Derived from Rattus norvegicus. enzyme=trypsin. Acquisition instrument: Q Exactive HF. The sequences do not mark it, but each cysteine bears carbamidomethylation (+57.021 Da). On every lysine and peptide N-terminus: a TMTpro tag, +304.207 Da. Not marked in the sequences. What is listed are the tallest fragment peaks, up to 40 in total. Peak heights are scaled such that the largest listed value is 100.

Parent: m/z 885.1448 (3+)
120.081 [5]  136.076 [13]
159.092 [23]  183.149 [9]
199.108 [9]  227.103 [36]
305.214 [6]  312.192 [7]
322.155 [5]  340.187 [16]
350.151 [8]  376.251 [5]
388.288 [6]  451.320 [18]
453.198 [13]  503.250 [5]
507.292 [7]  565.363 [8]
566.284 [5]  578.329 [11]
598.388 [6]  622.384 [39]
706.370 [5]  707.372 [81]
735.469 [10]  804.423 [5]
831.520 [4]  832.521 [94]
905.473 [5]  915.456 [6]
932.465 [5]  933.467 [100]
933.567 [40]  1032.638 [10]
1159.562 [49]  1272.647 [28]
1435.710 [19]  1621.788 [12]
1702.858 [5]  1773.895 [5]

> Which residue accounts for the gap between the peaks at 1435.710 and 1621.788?
The peaks are 186.078 apart, matching tryptophan (W) with residue mass 186.079.

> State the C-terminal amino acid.
Lysine (K).

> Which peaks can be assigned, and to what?
451.320: y1 +K, 565.363: y2 +N, 622.384: y3 +G, 735.469: y4 +I, 832.521: y5 +P, 933.567: y6 +T, 1032.638: y7 +V, 376.251: b1 +A, 507.292: b2 +M, 578.329: b3 +A, 707.372: b4 +E, 804.423: b5 +P, 933.467: b6 +E, 1159.562: b8 +PE, 1272.647: b9 +I, 1435.710: b10 +Y, 1621.788: b11 +W, 915.456: b6-H2O, 1702.858: b12-H2O, 905.473: a6, 199.108: TP internal, 227.103: EP internal, 312.192: TPI internal, 322.155: YW-CO internal, 340.187: PEI internal, 350.151: YW internal, 453.198: EPEP internal, 503.250: PEIY internal, 566.284: PEPEI internal, 136.076: Imm-Y, 159.092: Imm-W, 305.214: whole tag

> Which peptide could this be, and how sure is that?
* AMAEPEPEIYWVTPIGNK: high, 99%

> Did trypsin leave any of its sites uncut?
None were missed.

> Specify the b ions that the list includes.
b1, b2, b3, b4, b5, b6, b8, b9, b10 and b11.

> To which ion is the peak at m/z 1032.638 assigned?
m/z: 1032.638 | Ion: y7 | Description: the last 7 residues (VTPIGNK), charge 1+

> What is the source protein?
Leucine-rich repeat neuronal protein 1 (Lrrn1, Q32Q07), residues 449 to 466.